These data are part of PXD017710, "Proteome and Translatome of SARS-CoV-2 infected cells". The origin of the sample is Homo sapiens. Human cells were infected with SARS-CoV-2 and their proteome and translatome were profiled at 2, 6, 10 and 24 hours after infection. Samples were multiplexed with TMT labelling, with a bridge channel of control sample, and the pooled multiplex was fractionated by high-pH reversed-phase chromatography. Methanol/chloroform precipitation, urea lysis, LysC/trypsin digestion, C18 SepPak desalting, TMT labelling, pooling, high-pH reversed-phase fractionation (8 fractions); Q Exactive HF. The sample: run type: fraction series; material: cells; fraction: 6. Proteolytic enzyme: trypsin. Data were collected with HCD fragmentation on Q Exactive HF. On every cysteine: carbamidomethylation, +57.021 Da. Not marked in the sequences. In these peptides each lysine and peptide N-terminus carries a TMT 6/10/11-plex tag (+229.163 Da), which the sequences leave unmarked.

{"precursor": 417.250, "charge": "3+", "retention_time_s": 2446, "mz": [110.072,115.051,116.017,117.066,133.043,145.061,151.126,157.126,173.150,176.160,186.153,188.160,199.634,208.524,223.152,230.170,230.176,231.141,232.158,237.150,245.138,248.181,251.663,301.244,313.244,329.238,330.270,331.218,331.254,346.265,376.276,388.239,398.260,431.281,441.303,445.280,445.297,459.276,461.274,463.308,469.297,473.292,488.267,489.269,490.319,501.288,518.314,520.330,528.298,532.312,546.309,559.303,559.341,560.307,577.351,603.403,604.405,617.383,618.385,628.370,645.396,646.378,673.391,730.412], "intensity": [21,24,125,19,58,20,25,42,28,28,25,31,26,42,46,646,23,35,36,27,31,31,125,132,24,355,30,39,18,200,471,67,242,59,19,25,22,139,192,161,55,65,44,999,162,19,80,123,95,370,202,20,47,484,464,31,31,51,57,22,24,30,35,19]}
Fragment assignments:
int. GG	115.051
int. GS-CO	117.066
Imm-C(cam)	133.043
int. GS	145.061
y2-H2O 2+	223.152
tag ion	230.170
y2 2+	232.158
y3-H2O 2+	251.663
a1	301.244
b1	329.238
y1	376.276
y2-H2O	445.297
a2	461.274
y2	463.308
b2	489.269
y3	520.330
a3	532.312
y4-H2O	559.341
b3	560.307
y4	577.351
a4	645.396
b4	673.391
b5	730.412
Ranking:
1. VCALGGSK (99%)
PTMs: only the fixed ones
Molecular formula: C48[13C]8H98N12[15N]2O15S
Monoisotopic mass: 1248.7266 Da
From protein: WD repeat-containing protein 1 (WDR1, O75083)
Location: 224-231
Organism: Homo sapiens
Measured neutral mass: 1248.728 Da